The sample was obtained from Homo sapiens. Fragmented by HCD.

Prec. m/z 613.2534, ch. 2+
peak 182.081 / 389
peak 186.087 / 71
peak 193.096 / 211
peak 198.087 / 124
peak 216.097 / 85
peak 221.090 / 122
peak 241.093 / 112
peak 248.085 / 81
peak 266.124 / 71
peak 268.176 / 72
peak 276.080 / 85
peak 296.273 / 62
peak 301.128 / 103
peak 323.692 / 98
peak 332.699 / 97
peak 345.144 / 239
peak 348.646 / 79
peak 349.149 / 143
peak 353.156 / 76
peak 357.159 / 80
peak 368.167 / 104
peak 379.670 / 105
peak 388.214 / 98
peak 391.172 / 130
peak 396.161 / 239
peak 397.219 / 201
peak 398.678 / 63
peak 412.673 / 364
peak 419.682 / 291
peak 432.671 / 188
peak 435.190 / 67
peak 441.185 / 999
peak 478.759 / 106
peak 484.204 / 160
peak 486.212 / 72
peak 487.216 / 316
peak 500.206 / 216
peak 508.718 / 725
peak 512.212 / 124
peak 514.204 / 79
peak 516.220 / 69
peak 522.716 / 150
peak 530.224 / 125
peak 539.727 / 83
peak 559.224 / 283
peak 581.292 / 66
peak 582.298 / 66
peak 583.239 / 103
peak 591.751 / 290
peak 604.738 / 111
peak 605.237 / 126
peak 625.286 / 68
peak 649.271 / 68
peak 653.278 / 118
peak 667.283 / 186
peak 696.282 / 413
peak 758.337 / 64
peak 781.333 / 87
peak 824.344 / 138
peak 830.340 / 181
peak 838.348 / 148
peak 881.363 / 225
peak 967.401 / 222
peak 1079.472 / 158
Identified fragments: 182.081 = y1 | 345.144 = y2 | 530.224 = y4 | 667.283 = y5 | 830.340 = y6 | 967.401 = y7 | 484.204 = y7++ | 396.161 = b3 | 559.224 = b4 | 696.282 = b5 | 348.646 = b5++ | 824.344 = b6 | 412.673 = b6++ | 881.363 = b7 | 441.185 = b7++ | 522.716 = b8++ | 512.212 = y4-H2O | 539.727 = y8-NH3++ | 241.093 = b2-H2O | 432.671 = b7-NH3++ | 514.204 = b8-NH3++ | 368.167 = a3 | 604.738 = precursor-NH3++ | 186.087 = internal-QG | 193.096 = internal-GY-CO | 221.090 = internal-GY | 266.124 = internal-QH | 301.128 = internal-HY | 349.149 = internal-QGY | 605.237 = precursor-NH3++ isotope
First choice: (+43.01)-SQHYHQGYY 0.99
Molecular formula: C55H68N16O17 | Calculated mass: 1224.4948 Da | Explained intensity: 57% | Bond coverage: 7 of 8 | Protein's organism: Homo sapiens